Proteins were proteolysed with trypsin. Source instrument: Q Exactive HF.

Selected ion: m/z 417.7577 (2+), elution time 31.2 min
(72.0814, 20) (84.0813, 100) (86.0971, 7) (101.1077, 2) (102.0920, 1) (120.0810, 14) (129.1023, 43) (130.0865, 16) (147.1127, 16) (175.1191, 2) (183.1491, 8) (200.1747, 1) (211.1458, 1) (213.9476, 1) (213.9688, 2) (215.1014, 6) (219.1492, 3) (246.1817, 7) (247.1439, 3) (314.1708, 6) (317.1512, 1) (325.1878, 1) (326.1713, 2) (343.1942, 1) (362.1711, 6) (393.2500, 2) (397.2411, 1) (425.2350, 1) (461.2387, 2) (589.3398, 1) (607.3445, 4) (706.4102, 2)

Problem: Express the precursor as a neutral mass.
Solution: Neutral mass = 2 × (m/z − 1.00728) = 833.501 Da.

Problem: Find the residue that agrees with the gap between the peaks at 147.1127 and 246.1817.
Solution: Observed difference: 99.0690. Matching residue: valine (V). Residue mass: 99.0684.

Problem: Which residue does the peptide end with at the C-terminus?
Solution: The residue is lysine (K).

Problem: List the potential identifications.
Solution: KVDVFVK, 0.99

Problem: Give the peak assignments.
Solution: [(72.0814, "imm(V)"), (84.0813, "imm(K-NH3)"), (101.1077, "a1"), (120.0810, "imm(F)"), (129.1023, "y1-H2O"), (130.0865, "y1-NH3"), (147.1127, "y1"), (200.1747, "a2"), (211.1458, "b2-NH3"), (246.1817, "y2"), (314.1708, "internal VDV"), (325.1878, "b3-H2O"), (326.1713, "b3-NH3"), (343.1942, "b3"), (362.1711, "internal DVF"), (393.2500, "y3"), (425.2350, "b4-NH3"), (461.2387, "internal VDVF"), (589.3398, "b5"), (607.3445, "y5"), (706.4102, "y6")]

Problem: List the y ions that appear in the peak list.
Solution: y1, y2, y3, y5 and y6.